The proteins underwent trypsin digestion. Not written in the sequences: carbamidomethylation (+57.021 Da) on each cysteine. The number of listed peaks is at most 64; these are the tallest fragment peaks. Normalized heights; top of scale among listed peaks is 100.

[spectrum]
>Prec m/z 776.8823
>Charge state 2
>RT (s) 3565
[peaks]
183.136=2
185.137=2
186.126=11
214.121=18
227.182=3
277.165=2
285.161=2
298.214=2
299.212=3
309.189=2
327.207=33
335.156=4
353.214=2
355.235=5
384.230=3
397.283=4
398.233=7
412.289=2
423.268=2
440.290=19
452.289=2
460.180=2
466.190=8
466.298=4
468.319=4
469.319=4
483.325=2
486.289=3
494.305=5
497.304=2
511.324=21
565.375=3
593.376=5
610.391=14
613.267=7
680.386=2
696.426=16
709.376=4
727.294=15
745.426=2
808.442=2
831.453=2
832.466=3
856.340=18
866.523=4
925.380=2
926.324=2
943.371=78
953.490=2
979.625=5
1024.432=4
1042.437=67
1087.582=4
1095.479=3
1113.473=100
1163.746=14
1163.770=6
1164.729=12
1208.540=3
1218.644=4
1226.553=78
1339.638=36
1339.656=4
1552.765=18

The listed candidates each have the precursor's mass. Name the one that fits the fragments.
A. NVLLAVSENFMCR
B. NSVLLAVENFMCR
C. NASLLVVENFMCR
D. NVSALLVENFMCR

Result: A, NVLLAVSENFMCR.

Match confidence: 99%
Fragment annotation:
a2 186.13
b2 214.12
internal LLA 298.21
a3 299.21
b3-H2O 309.19
b3 327.21
y2 335.16
internal VLLA 397.28
a4 412.29
b4-NH3 423.27
b4 440.29
y3 466.19
b5-NH3 494.31
b5 511.32
b6-NH3 593.38
b6 610.39
y4 613.27
b7-NH3 680.39
y5 727.29
b8-H2O 808.44
y6 856.34
y7-H2O 925.38
y7 943.37
y8-H2O 1024.43
y8 1042.44
b10 1087.58
y9-H2O 1095.48
y9 1113.47
y10-H2O 1208.54
y10 1226.55
y11 1339.66
parent 1552.77